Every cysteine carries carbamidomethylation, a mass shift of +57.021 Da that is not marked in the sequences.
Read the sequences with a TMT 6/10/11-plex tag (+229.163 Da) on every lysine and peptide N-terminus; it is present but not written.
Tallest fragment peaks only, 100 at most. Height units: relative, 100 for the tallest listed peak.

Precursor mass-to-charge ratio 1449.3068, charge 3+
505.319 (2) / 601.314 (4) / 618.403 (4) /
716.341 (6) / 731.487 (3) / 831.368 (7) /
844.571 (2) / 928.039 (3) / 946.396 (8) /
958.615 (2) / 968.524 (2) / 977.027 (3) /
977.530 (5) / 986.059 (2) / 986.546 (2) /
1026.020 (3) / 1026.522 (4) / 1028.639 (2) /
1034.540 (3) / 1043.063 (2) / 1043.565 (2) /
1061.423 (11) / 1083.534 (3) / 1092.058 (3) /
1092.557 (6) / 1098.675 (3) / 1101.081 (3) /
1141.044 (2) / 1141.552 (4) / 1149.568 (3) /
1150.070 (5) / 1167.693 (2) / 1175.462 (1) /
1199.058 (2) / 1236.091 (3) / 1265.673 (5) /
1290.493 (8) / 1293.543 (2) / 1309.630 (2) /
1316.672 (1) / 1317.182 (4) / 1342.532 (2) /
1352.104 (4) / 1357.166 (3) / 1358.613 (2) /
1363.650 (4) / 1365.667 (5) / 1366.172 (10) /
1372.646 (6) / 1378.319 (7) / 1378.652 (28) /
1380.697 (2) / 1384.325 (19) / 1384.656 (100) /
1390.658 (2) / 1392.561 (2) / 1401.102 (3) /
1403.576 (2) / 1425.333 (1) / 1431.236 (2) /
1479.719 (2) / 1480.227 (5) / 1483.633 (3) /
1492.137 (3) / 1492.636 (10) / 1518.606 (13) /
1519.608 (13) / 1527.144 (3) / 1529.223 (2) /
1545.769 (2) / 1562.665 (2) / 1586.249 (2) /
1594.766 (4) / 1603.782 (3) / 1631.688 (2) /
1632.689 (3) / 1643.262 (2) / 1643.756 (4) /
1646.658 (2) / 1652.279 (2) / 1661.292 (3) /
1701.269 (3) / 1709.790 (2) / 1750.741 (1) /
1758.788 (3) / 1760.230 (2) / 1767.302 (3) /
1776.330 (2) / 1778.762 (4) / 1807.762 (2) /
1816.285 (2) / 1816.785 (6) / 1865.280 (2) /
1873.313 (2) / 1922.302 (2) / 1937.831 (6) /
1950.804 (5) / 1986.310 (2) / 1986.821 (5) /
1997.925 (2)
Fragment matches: y_2 +EK = 505.319, y_3 +L = 618.403, y_4 +L = 731.487, y_5 +L = 844.571, y_6 +N = 958.615, y_9 +S(ph)AS(ph) = 1363.650, y_13^2 = 1026.020, y_14^2 +D = 1083.534, y_15^2 +D = 1141.044, y_24^2 = 1643.262, y_28^2 = 1873.313, b_5 = 601.314, b_6 +D = 716.341, b_7 +D = 831.368, b_8 +D = 946.396, b_9 +D = 1061.423, b_10 +N = 1175.462, b_11 +D = 1290.493, b_12 +I = 1403.576, b_13 +D = 1518.606, b_14 +L = 1631.688, b_15 +F = 1778.762, b_17 +GD = 1950.804, b_24^2 = 1492.137, y_8-H3PO4 = 1098.675, y_9-H3PO4 = 1265.673, y_10-H3PO4 = 1380.697, y_13-H3PO4^2 = 977.027, y_14-H3PO4^2 = 1034.540, y_15-H3PO4^2 = 1092.058, y_16-H3PO4^2 = 1149.568, y_20-H3PO4^2 = 1365.667, y_22-H3PO4^2 = 1479.719, y_29-NH3^2 = 1922.302, b_24-NH3^2 = 1483.633, y_13-H3PO4^2 iso1 = 977.530, y_13^2 iso1 = 1026.522, y_15-H3PO4^2 iso1 = 1092.557, y_15^2 iso1 = 1141.552, y_16-H3PO4^2 iso1 = 1150.070, y_20-H3PO4^2 iso1 = 1366.172, y_22-H3PO4^2 iso1 = 1480.227, b_24^2 iso1 = 1492.636, b_13 iso1 = 1519.608, b_14 iso1 = 1632.689, y_24^2 iso1 = 1643.756
Sequence: AAGGDDDDDNDIDLFGDDDDNTKDS(ph)AS(ph)NLLLEK - 0.99
Molecular formula: C165[13C]12H278N41[15N]3O78P2; Error: +1.3 ppm; Intensity explained: 42%; From protein: Elongation factor 1-beta (PF3D7_0913200, Q8I320); Measured neutral mass: 4344.899 Da; Order taken from the database: A1-D5, G16-D17, N21-D24, S25-S27, E32-K33

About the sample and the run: The analysed material came from Plasmodium falciparum 3D7. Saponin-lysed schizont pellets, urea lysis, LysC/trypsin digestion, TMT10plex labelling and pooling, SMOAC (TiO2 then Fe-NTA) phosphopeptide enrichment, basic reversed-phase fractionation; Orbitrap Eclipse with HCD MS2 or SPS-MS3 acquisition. The sample: strain: 3D7 DiCre PP7-HA:loxP; material: schizonts (saponin-lysed parasite pellet); medium: RPMI 1640 with Albumax II in human erythrocytes; extract: SMOAC phosphopeptide enrichment, basic reversed-phase fractionation; tmt channels: vehicle (DMSO) vs rapamycin-induced PP7 disruption, 5 each; fraction: fraction 4. The digesting enzyme was trypsin. Fragmentation by CID; spectra measured on Orbitrap Eclipse.